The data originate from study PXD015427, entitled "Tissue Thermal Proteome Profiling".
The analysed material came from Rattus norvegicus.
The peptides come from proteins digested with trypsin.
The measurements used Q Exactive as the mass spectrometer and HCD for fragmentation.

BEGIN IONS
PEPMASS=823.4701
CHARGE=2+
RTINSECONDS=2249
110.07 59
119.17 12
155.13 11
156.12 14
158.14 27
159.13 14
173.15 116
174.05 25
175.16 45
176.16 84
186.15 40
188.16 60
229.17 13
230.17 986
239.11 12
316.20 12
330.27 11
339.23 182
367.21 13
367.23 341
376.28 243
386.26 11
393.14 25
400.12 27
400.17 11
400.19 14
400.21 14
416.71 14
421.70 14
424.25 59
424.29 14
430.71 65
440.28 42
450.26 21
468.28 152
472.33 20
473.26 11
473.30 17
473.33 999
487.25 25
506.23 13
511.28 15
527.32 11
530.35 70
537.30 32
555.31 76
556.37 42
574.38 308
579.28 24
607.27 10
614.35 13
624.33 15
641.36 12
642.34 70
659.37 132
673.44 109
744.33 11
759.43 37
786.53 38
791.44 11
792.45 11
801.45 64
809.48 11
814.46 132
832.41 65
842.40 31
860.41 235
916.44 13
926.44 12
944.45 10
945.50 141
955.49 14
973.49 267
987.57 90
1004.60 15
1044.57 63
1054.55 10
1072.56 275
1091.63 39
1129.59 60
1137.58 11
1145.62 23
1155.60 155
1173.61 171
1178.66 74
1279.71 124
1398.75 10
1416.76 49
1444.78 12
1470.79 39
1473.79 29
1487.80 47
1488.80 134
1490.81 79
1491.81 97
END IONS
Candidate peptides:
  (+229.16)-HTSSW(+31.99)LVTPK(+229.16) (0.90)
Theoretical neutral mass: 1644.9241 Da
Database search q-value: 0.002
Precursor neutral mass: 1644.926 Da
Fragment ions: [(473.33, "y2"), (230.17, "whole tag"), (367.23, "b1"), (574.38, "y3"), (1072.56, "b7"), (973.49, "b6"), (376.28, "y1"), (860.41, "b5"), (339.23, "a1"), (1173.61, "b8"), (1155.60, "b8-H2O"), (468.28, "b2"), (945.50, "a6"), (814.46, "parent-H2O++"), (1279.71, "y9"), (673.44, "y4"), (987.57, "y6-NH3"), (555.31, "b3"), (1178.66, "y8"), (642.34, "b4"), (832.41, "a5"), (430.71, "b5++"), (1044.57, "a7"), (110.07, "immonium H"), (440.28, "a2"), (556.37, "y3-H2O"), (1091.63, "y7"), (786.53, "y5"), (537.30, "b3-H2O"), (842.40, "b5-H2O"), (393.14, "internal-SSW(+31.99)"), (487.25, "b6++"), (1145.62, "a8"), (450.26, "b2-H2O"), (1004.60, "y6"), (624.33, "b4-H2O"), (955.49, "b6-H2O"), (421.70, "b5-H2O++"), (614.35, "a4"), (506.23, "internal-SSW(+31.99)L"), (527.32, "a3"), (1054.55, "b7-H2O")]